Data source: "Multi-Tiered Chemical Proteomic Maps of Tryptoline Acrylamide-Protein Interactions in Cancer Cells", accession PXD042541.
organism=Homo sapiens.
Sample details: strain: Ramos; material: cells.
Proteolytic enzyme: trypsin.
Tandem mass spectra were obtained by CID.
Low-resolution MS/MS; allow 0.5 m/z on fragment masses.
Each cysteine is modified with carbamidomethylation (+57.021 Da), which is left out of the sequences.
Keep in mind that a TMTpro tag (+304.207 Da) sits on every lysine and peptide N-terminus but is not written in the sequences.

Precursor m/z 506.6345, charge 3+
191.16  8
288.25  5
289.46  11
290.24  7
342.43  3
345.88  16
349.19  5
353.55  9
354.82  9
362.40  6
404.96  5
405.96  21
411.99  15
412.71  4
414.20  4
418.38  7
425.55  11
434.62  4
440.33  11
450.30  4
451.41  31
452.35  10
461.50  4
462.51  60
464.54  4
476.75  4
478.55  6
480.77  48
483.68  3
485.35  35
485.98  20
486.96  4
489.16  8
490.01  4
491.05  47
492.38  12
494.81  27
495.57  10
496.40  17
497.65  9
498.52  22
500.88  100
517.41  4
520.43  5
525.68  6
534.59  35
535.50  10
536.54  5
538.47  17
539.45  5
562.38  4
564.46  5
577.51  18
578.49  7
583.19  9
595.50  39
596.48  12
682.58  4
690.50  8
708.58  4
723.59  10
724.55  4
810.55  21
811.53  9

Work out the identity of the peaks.
y1: 451.41
y2: 538.47
y3: 595.50
y4: 708.58
y4++: 354.82
y6++: 492.38
b3: 682.58
b4: 810.55
b4++: 405.96
b5++: 462.51
b6++: 491.05
b7++: 534.59
y2-H2O: 520.43
y3-H2O: 577.51
y4-H2O: 690.50
y4-H2O++: 345.88
b2-H2O: 517.41
prec-H2O+++: 500.88
y1 M+1: 452.35
y2 M+1: 539.45
y3 M+1: 596.48
b4 M+1: 811.53

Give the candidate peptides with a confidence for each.
TEFQLGSK - very strong

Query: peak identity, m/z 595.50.
m/z 595.50 is identified as y3, representing the last 3 residues (GSK), charge 1+.

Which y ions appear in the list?
y1, y2, y3, y4 and y6.